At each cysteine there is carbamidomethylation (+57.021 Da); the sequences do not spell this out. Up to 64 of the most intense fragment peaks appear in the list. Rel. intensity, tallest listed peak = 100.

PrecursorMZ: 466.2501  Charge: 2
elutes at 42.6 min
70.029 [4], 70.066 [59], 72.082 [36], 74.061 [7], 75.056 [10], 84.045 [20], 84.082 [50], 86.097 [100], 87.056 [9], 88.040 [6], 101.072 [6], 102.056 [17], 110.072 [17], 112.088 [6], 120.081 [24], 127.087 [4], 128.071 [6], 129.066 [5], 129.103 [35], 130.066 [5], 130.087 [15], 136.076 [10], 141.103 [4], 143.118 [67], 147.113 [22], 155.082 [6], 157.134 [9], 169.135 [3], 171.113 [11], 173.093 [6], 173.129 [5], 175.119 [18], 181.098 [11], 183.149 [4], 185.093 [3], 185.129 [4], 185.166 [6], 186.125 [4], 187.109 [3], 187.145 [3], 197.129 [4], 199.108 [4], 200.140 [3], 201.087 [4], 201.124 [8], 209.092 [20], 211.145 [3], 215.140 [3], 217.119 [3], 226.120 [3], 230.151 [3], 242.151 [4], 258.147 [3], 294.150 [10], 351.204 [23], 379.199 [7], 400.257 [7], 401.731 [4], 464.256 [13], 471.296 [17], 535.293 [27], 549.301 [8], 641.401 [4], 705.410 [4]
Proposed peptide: EPGIAGLM[Oxidation]K (almost certain)
Elemental formula: C40H70N10O13S | Intensity explained: 53% | Protein: Thymocyte nuclear protein 1 (THYN1, Q9P016) | Organism: Homo sapiens | Order not shown by the fragments: P2-I4, G6-L7
Explained peaks:
imm(L/I) 86.097
imm(P) 70.066
imm(K-NH3) 84.082
y1-H2O 129.103
y5 535.293
y1 147.113
b2-H2O 209.092
imm(E-H2O) 84.045
y5-CH4SO 471.296
a1 102.056
y1-NH3 130.087
y4 464.256
y2 294.150
b4-H2O 379.199
y4-CH4SO 400.257
y7-CH4SO 641.401
y8^2 401.731
internal-GIA 242.151
a2 199.108
y2-CH4SO 230.151

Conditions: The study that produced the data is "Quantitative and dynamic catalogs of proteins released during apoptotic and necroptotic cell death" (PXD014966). Species of origin: Homo sapiens. Sample conditions: time: 7 h; method: label-free. Enzymatic digestion was performed using trypsin. Fragmentation: HCD.